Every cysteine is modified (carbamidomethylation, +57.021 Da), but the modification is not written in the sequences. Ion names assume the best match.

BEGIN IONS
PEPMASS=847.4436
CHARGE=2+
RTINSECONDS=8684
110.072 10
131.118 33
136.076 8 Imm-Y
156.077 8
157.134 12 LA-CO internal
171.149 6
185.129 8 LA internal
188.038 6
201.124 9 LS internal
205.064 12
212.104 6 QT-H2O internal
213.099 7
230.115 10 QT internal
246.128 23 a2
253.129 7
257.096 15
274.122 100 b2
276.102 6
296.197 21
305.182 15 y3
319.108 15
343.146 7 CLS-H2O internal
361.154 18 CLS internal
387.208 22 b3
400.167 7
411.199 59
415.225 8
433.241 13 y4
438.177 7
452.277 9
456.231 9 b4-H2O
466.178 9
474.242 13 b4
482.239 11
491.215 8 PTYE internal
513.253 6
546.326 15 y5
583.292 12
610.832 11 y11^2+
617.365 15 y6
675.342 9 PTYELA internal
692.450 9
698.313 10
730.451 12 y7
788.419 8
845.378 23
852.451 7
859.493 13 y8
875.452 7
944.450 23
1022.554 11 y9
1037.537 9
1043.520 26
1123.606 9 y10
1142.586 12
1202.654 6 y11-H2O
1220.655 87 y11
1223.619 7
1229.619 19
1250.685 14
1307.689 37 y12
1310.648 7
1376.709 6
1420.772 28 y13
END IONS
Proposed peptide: LCLSPTYELALQTGK
Confidence in the match: 0.75
Other contenders: LCISPTYELALQTGK, probability 0.25
Measured neutral mass: 1692.873 Da

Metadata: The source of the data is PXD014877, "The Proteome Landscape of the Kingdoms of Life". Sample conditions: organism: Gallus gallus; fraction: high-pH fraction 7. The protein sample was treated with trypsin for digestion. Spectra were recorded on Q Exactive using HCD fragmentation.